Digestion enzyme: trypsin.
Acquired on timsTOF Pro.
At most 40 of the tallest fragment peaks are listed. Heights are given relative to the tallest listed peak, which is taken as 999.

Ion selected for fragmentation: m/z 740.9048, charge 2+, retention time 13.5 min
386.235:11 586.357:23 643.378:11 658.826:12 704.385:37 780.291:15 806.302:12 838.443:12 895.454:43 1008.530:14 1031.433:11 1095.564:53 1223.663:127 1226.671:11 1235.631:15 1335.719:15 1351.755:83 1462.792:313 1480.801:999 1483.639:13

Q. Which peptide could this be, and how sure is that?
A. EKKSLGYATQEVK
Confidence: high

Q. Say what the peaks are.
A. 386.235 b3; 586.357 b5; 643.378 b6; 838.443 y7; 895.454 y8; 1008.530 y9; 1095.564 y10; 1223.663 y11; 1235.631 b11; 1351.755 y12; 1480.801 p

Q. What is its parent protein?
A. SusC/RagA family protein (BKM63_03350, A0A1J7BY85), residues 114 to 126; number of other genes with the same peptide: 1.

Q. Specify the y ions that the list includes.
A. y7, y8, y9, y10, y11 and y12.

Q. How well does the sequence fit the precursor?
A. Against the calculated m/z of 740.9039, the error is +1.2 ppm.

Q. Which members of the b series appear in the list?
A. b3, b5, b6 and b11.